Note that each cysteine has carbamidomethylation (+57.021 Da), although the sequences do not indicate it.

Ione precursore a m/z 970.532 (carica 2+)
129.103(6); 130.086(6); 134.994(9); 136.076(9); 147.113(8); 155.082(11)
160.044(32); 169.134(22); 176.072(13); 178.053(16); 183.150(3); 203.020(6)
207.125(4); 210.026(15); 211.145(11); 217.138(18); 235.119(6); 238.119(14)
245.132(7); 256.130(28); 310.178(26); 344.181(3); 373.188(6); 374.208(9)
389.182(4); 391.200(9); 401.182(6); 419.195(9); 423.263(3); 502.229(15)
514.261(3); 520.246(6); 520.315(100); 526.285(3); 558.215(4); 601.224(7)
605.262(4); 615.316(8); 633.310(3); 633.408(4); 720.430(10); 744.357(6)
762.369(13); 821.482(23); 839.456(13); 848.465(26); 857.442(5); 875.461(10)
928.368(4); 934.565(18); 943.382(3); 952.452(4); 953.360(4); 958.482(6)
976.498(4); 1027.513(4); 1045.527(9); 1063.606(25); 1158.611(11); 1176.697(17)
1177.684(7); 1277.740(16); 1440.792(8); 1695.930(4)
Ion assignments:
y1-H2O+ 129.103
y1-NH3+ 130.086
Y immonium 136.076
y1+ 147.113
internal PG 155.082
internal IP-CO 183.150
internal IP 211.145
a2+ 217.138
internal PGT-H2O 238.119
b2+ 245.132
internal PGT 256.130
y2+ 310.178
internal TLE 344.181
internal PLY 374.208
internal PGTY 419.195
y3+ 423.263
internal PGTYT 520.246
y4+ 520.315
y5+ 633.408
y6+ 720.430
y7+ 821.482
y15-H2O++ 839.456
y15++ 848.465
y8+ 934.565
y9+ 1063.606
y10+ 1176.697
y11+ 1277.740
y12+ 1440.792
y15+ 1695.930
Best hit: LMPGTYTLEITSIPLYK, almost certain
PTMs: none | Formula: C91H146N18O26S | Intensity explained: 61% | Cleavages seen: 13 of 16 | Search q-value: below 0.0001 | From protein: Fibrillin-2 (FBN2, P35556) | Position in protein: 2863-2879 | Neutral mass: 1939.049 Da | Order not shown by the fragments: L1-M2, P3-T5

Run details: Sample: Homo sapiens. The sample: material: conditioned medium; extract: GFP-trap immunoprecipitation after DTBP cross-linking. The proteins were cleaved with trypsin. The spectra come from Q Exactive HF, and fragmentation was by HCD.